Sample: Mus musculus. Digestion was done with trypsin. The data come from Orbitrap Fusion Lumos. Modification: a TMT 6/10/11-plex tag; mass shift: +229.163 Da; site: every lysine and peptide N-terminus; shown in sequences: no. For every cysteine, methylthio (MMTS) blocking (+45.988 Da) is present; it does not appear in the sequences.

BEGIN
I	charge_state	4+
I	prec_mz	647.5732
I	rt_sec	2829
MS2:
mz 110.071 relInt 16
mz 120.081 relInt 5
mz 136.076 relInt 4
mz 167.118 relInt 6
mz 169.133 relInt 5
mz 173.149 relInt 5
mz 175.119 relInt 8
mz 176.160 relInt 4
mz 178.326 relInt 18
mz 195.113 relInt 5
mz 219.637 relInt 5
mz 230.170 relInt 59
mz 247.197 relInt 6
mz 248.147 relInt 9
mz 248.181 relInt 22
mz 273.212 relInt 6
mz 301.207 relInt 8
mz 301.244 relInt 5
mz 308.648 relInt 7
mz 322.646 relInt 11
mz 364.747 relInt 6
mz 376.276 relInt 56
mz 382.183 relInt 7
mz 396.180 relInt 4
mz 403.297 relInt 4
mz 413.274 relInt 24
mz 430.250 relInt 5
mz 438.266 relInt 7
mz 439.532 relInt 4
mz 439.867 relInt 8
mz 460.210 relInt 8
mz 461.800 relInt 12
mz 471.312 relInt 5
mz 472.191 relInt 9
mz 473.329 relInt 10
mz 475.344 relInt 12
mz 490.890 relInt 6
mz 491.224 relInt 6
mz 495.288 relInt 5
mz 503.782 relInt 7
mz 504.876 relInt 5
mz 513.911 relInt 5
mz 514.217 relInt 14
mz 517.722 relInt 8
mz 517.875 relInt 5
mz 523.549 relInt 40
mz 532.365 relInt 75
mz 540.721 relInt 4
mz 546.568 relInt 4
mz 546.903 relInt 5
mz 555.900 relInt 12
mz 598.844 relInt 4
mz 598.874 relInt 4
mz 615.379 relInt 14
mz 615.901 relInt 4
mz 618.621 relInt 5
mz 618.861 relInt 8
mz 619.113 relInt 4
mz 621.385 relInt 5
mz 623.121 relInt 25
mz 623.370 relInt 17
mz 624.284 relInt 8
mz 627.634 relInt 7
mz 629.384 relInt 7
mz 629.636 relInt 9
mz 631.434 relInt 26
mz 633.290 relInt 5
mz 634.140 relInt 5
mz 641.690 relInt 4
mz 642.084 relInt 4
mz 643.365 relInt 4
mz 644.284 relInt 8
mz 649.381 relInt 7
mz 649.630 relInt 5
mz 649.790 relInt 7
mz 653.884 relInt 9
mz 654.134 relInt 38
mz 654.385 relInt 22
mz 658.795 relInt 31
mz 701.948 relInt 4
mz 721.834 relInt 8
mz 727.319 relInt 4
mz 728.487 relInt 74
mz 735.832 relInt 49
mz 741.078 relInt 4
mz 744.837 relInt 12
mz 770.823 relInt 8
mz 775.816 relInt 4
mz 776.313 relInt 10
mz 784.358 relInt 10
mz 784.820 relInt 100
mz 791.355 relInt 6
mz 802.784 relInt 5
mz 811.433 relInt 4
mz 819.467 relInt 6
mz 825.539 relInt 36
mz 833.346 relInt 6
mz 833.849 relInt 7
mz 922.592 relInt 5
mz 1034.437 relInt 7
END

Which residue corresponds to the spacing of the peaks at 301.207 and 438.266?
The interval measures 137.059 and matches histidine (H), residue mass 137.059.

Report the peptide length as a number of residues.
Residues: 20.

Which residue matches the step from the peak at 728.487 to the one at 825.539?
It works out to 97.052, which fits proline (P) (residue mass 97.053).

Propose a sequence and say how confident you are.
AHGCFQDGRS[Phospho]PGPPPPVGVK - firm

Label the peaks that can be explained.
110.071	Imm-H
120.081	Imm-F
167.118	int(PP-CO)
195.113	int(PP)
219.637	b2++
230.170	intact tag
248.147	b3++
273.212	a1
301.207	b1
322.646	b4++
364.747	y5++
376.276	y1
396.180	b5++
413.274	y6++
438.266	b2
460.210	b6++
461.800	y7++
472.191	b10+++
475.344	y2
495.288	b3
517.722	b7++
523.549	b12+++
532.365	y3
555.900	b13+++
624.284	b9++
631.434	y4
644.284	b4
658.795	b10-H3PO4++
728.487	y5
735.832	b12-H3PO4++
775.816	b12-H2O++
776.313	b12-NH3++
784.358	b13-H3PO4++
784.820	b12++
791.355	b5
825.539	y6
833.346	b13++
833.849	b13++ isotope
922.592	y7
1034.437	b7

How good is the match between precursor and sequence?
Since the calculated m/z is 647.5733, the error works out to -0.2 ppm.

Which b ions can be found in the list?
b1, b2, b3, b4, b5, b6, b7, b9, b10, b12 and b13.